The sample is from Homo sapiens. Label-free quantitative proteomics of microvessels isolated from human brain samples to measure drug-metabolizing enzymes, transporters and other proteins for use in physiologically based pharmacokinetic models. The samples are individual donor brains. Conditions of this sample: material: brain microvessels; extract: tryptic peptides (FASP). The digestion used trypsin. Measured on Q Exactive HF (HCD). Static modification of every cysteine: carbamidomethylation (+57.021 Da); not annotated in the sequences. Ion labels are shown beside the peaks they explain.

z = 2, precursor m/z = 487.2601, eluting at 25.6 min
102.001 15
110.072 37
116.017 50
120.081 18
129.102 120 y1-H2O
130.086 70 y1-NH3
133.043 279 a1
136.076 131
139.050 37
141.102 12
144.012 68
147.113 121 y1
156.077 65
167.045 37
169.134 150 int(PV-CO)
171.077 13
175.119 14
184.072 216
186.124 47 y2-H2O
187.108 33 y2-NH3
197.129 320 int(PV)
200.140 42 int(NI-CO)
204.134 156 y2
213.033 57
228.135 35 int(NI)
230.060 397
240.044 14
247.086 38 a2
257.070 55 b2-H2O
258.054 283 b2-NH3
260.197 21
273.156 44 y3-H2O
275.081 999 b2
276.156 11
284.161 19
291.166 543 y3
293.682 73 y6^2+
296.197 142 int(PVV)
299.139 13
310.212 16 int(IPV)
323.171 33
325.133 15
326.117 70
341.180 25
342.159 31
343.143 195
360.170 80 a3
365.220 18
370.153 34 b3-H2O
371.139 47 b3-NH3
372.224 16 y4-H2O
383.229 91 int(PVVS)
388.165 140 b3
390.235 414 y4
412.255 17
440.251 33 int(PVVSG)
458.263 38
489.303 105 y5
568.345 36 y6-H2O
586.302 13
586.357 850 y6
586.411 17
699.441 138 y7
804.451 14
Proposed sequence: CNIPVVSGK
Confidence: 99%
Modifications: only the fixed ones; Elemental formula: C41H72N12O13S; Precursor error: -0.6 ppm; Bond coverage: 7 of 8; Protein match: Fibrinogen beta chain (FGB, P02675); Position in protein: 231-239; Measured neutral mass: 972.506 Da; Cleavage: one end was not made by the enzyme; Stretches of unproven order: C1-N2